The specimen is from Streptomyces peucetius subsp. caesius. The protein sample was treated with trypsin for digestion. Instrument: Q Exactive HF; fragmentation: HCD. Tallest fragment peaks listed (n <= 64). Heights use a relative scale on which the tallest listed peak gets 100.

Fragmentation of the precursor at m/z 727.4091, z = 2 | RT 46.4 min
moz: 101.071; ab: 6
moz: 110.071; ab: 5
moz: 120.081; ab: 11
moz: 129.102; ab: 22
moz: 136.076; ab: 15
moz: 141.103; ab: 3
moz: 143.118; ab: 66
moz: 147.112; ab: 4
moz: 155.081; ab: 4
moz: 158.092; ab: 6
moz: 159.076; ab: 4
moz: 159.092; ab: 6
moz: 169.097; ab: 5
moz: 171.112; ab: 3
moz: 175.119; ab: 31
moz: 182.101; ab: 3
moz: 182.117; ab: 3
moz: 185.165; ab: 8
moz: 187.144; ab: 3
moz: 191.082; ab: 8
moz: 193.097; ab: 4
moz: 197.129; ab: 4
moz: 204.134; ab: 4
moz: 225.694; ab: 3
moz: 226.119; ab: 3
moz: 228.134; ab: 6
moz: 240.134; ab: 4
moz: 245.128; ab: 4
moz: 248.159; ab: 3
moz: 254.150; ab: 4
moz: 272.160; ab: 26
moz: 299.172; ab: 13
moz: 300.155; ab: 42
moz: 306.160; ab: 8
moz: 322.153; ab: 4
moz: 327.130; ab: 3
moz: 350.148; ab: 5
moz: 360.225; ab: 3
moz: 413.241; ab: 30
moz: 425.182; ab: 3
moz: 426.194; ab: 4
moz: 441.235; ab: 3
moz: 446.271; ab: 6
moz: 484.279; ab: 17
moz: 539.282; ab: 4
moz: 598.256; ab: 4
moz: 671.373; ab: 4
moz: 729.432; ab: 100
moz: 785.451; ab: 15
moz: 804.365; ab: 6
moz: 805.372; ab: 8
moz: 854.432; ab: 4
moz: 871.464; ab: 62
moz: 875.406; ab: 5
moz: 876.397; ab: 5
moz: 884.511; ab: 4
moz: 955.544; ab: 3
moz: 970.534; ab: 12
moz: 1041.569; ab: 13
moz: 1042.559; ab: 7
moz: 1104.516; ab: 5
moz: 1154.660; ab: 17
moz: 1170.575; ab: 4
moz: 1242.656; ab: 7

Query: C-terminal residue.
R (arginine).

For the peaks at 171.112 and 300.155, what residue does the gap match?
The gap is 129.043, which matches glutamate (E), residue mass 129.043.

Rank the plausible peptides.
* [+57.0215]-LELAVPAQEIGTR (fairly confident, 85%)

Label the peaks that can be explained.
[(101.071, "imm Q"), (141.103, "internal PA-CO"), (143.118, "a1"), (158.092, "y1-NH3"), (159.076, "internal GT"), (169.097, "internal PA"), (171.112, "b1"), (175.119, "y1"), (197.129, "internal VP"), (272.160, "a2"), (300.155, "b2"), (413.241, "b3"), (446.271, "y4"), (484.279, "b4"), (539.282, "internal PAQEI"), (854.432, "y8-NH3"), (871.464, "y8"), (970.534, "y9"), (1041.569, "y10"), (1154.660, "y11")]

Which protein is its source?
Putative cytochrome P450 (cyp0879, Q70AS1), residues 378 to 390.

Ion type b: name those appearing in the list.
b1, b2, b3 and b4.

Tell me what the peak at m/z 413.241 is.
You are looking at b3 at m/z 413.241, which corresponds to the first 3 residues (LEL), charge 1+.